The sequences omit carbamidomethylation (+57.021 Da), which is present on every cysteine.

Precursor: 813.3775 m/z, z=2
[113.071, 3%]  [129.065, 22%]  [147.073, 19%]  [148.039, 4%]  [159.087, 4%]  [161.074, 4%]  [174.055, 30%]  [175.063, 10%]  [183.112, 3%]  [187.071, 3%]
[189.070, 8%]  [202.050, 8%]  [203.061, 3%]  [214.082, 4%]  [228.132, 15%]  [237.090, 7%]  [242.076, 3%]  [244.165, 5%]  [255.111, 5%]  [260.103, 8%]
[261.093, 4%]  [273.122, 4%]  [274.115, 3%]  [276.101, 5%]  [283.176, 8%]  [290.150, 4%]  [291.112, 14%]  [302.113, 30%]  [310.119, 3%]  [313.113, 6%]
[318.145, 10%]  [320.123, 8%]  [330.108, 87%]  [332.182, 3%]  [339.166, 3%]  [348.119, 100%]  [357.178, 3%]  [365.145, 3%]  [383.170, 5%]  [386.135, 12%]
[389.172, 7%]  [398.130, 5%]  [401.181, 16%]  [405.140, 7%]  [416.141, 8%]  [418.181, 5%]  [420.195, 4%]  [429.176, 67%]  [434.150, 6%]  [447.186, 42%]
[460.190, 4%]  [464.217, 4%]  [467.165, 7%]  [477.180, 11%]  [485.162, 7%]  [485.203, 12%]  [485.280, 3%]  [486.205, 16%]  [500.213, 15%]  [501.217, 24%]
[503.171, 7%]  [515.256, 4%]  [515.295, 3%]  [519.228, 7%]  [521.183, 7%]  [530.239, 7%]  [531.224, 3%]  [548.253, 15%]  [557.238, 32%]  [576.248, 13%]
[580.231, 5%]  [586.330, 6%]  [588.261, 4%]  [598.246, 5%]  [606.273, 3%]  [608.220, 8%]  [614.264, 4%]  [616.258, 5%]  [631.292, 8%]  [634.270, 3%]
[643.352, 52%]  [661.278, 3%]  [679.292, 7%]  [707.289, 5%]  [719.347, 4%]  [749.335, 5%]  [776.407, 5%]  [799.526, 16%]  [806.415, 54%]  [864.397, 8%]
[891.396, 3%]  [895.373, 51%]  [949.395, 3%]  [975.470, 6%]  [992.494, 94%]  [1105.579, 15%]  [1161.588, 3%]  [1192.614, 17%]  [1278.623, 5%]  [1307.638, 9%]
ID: SSGSDSIWYGADRPK
Confidence: 90%
Could also be: nothing close
Formula: C70H104N20O25; Bond coverage: 9 of 14; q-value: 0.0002; Precursor neutral mass: 1624.740 Da; Residues whose order the peaks leave open: S1-S4, D12-R13, P14-K15
Peaks accounted for:
y2: 244.165
y4: 515.295
y5: 586.330
y6: 643.352
y7: 806.415
y8: 992.494
y9: 1105.579
y10: 1192.614
y11: 1307.638
b5: 434.150
b6: 521.183
b7: 634.270
y8-NH3: 975.470
b3-H2O: 214.082
b5-H2O: 416.141
b6-H2O: 503.171
b7-H2O: 616.258
a7: 606.273

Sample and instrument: Digested with trypsin. The data come from Q Exactive.